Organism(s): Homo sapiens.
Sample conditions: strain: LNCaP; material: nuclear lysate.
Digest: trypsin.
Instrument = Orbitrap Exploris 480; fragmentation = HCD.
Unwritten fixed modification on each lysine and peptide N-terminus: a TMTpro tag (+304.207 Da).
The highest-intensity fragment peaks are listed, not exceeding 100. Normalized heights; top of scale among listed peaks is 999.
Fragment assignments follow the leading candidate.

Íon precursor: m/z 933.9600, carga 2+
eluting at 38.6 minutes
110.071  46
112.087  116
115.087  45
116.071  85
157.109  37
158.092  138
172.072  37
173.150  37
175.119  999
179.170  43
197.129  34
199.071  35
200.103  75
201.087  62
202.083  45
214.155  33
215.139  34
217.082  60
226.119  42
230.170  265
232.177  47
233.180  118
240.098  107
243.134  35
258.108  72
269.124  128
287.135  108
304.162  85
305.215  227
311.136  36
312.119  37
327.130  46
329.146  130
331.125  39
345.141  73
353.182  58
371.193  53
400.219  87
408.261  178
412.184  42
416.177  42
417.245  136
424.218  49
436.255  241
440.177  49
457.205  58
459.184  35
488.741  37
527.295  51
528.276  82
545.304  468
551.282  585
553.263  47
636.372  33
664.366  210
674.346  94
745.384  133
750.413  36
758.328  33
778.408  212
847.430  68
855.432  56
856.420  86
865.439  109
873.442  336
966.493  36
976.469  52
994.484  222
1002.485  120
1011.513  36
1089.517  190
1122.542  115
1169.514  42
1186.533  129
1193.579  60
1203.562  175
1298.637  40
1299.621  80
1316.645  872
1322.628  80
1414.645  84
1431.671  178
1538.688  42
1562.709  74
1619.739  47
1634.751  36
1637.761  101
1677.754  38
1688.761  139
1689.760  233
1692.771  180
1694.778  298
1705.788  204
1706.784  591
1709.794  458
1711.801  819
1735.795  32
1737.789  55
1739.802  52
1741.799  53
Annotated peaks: 175.119 y1 +R | 304.162 y2 +E | 417.245 y3 +L | 545.304 y4 +Q | 674.346 y5 +E | 745.384 y6 +A | 873.442 y7 +Q | 1002.485 y8 +E | 1089.517 y9 +S | 1203.562 y10 +N | 1316.645 y11 +L | 1431.671 y12 +D | 436.255 b1 +M | 551.282 b2 +D | 664.366 b3 +L | 778.408 b4 +N | 865.439 b5 +S | 994.484 b6 +E | 1122.542 b7 +Q | 1193.579 b8 +A | 1322.628 b9 +E | 157.109 y1-H2O | 158.092 y1-NH3 | 287.135 y2-NH3 | 400.219 y3-NH3 | 527.295 y4-H2O | 528.276 y4-NH3 | 855.432 y7-H2O | 856.420 y7-NH3 | 1186.533 y10-NH3 | 1298.637 y11-H2O | 1299.621 y11-NH3 | 1414.645 y12-NH3 | 847.430 b5-H2O | 976.469 b6-H2O | 408.261 a1 | 636.372 a3 | 750.413 a4 | 966.493 a6 | 199.071 int. SE-H2O | 200.103 int. QA | 201.087 int. AE | 202.083 int. NS | 215.139 int. LE-CO | 217.082 int. SE | 240.098 int. EQ-H2O | 243.134 int. LE | 258.108 int. EQ | 311.136 int. EQA-H2O | 327.130 int. SEQ-H2O | 329.146 int. EQA | 331.125 int. NSE | 345.141 int. SEQ | 353.182 int. EQL-H2O | 371.193 int. EQL | 416.177 int. SEQA | 457.205 int. QAEQ | 459.184 int. NSEQ | 112.087 immonium R-NH3 | 305.215 whole tag
Top candidate: MDLNSEQAEQLER, 0.99
Mods: only the fixed ones
Molecular formula: C70[13C]7H128N20[15N]2O29S
Calculated monoisotopic mass: 1865.9114 Da
Precursor error: -3.2 ppm
Explained intensity: 64%
Backbone bonds with an ion: 12 of 12
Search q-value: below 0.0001